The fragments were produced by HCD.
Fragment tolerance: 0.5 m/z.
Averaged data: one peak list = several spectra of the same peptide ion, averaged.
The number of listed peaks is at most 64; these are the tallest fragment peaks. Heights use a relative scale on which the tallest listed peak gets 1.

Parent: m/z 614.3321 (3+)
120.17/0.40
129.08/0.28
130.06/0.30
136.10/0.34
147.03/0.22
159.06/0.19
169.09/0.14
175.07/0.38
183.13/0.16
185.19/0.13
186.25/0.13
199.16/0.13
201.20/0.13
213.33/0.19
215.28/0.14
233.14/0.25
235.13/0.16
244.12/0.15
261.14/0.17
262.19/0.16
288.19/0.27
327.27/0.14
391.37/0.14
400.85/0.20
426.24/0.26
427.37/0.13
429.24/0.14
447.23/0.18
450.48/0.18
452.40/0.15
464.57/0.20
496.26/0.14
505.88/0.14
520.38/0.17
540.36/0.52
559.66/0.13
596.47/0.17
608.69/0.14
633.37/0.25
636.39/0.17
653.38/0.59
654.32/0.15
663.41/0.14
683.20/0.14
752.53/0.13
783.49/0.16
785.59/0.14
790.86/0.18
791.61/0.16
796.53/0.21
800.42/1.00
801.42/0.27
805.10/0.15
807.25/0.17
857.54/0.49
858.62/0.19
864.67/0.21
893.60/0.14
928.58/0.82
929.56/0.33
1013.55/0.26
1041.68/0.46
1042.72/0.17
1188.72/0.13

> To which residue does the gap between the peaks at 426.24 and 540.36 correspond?
Peak-to-peak difference 114.12; matches asparagine (N), residue mass 114.04.

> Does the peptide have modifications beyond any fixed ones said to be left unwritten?
No modifications to list.

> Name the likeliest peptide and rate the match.
LFDRPLDAIFLNHNR
Confidence: secure

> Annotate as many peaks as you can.
ion	m/z
F immonium	120.17
y1	175.07
a2	233.14
b2	261.14
y5++	327.27
y6++	400.85
y3	426.24
b7++	429.24
y4	540.36
parent-H2O+++	608.69
y5-NH3	636.39
y5	653.38
y5 isotope	654.32
y6-NH3	783.49
y13++	790.86
y6	800.42
y6 isotope	801.42
b7	857.54
b7 isotope	858.62
y14++	864.67
b8	928.58
b8 isotope	929.56
b9	1041.68
b9 isotope	1042.72
b10	1188.72